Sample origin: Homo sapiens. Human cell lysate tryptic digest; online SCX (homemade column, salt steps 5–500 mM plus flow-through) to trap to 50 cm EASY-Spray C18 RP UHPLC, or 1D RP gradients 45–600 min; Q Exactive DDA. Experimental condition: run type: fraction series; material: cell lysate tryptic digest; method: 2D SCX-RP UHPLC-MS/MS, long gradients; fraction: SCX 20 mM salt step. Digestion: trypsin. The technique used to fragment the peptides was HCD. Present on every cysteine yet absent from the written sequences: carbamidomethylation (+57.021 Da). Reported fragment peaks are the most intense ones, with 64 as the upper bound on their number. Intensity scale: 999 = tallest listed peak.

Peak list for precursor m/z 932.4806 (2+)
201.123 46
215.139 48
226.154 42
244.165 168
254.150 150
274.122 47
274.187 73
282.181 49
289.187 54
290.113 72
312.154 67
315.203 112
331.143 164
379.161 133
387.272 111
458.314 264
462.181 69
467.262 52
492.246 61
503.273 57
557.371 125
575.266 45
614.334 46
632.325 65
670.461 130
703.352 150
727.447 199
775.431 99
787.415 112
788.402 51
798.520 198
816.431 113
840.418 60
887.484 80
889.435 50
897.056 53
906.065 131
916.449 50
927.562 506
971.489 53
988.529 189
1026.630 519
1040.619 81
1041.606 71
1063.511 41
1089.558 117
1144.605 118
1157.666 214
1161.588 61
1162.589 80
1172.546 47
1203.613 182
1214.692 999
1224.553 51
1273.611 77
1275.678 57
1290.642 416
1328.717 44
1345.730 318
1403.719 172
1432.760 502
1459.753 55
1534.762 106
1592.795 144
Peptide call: GTLCSMGMVQ(+0.98)QLVALVR (98%)
Modifications: deamidation on Q10
Elemental formula: C78H138N22O24S3
Mass error: +2.7 ppm
Matched intensity: 49%
Cleavages seen: 12 of 16
Observed mass: 1862.947 Da
Order not fixed by the main ion series: G1-L3, V13-A14, V16-R17
Peak identities: y2 at 274.19; y3 at 387.27; y5 at 557.37; y6 at 670.46; y7 at 798.52; y8 at 927.56; y9 at 1026.63; y10 at 1157.67; y11 at 1214.69; y12 at 1345.73; y13 at 1432.76; y14 at 1592.80; y12-NH3 at 1328.72; b3-H2O at 254.15; a3 at 244.17; internal-TL at 215.14; internal-LC at 274.12